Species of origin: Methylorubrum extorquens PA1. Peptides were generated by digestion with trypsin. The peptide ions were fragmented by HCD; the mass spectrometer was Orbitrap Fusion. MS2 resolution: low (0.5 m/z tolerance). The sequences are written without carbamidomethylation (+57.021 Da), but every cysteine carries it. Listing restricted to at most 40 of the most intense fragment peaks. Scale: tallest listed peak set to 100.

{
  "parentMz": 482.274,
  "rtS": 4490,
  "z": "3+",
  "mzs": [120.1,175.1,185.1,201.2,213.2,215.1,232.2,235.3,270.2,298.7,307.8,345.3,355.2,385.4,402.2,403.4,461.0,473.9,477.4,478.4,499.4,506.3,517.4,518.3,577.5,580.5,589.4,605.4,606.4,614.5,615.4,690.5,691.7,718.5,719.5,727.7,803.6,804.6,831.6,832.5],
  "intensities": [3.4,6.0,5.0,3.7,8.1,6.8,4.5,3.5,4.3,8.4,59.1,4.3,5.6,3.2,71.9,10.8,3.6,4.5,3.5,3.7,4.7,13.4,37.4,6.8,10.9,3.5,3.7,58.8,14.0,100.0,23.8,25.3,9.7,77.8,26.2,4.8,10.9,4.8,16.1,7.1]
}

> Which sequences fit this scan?
RWYVILPDGLGR (near certain)

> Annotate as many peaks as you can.
ion	m/z
y_1+	175.1
y_2+	232.2
y_3+	345.3
y_4+	402.2
y_5+	517.4
y_6+	614.5
y_6++	307.8
b_3+	506.3
b_4+	605.4
b_5+	718.5
b_6+	831.6
y_4-NH3+	385.4
y_5-H2O+	499.4
y_6-H2O++	298.7
a_3+	478.4
a_5+	690.5
a_6+	803.6
y_4+ isotope	403.4
y_5+ isotope	518.3
b_4+ isotope	606.4
y_6+ isotope	615.4
b_5+ isotope	719.5
b_6+ isotope	832.5

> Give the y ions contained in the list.
y1, y2, y3, y4, y5 and y6.